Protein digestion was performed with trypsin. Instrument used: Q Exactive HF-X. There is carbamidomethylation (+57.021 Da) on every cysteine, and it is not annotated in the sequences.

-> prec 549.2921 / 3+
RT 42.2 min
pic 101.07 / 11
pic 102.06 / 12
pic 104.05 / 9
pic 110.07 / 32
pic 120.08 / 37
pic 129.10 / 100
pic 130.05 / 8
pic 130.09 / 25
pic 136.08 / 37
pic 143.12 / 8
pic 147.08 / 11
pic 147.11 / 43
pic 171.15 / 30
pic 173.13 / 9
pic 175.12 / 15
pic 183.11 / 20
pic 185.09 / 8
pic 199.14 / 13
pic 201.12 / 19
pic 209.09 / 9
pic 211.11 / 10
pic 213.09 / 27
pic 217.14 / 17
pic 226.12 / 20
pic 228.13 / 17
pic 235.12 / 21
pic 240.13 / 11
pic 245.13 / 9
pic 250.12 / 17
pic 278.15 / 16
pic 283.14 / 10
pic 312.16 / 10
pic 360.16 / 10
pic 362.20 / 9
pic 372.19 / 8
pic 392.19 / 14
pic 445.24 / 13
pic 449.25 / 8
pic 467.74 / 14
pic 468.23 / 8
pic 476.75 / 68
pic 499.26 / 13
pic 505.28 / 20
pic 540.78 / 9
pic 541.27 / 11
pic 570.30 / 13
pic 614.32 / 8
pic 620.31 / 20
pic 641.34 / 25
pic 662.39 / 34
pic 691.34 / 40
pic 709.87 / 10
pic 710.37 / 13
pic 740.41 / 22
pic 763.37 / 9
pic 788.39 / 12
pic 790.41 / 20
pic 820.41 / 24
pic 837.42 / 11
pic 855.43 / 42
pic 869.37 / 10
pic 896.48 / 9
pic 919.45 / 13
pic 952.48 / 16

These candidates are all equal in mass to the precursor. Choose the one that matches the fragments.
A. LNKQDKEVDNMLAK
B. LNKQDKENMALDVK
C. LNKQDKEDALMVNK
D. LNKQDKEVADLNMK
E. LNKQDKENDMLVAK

The answer is D. The matched b and y ions number 6 for A, 5 for B, 5 for C, 10 for D and 5 for E.

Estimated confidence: 0.99
Assignments:
| m/z | ion |
|---|---|
| 129.10 | y1-H2O+ |
| 147.11 | y1+ |
| 691.34 | y6+ |
| 130.09 | y1-NH3+ |
| 620.31 | y5+ |
| 505.28 | y4+ |
| 790.41 | y7+ |
| 228.13 | b2+ |
| 278.15 | y2+ |
| 392.19 | y3+ |
| 710.37 | y12++ isotope |
| 919.45 | y8+ |
| 102.06 | immonium E |
| 101.07 | immonium Q |
| 709.87 | y12++ |
| 211.11 | b2-NH3+ |
| 104.05 | immonium M |
| 372.19 | int(KQD) |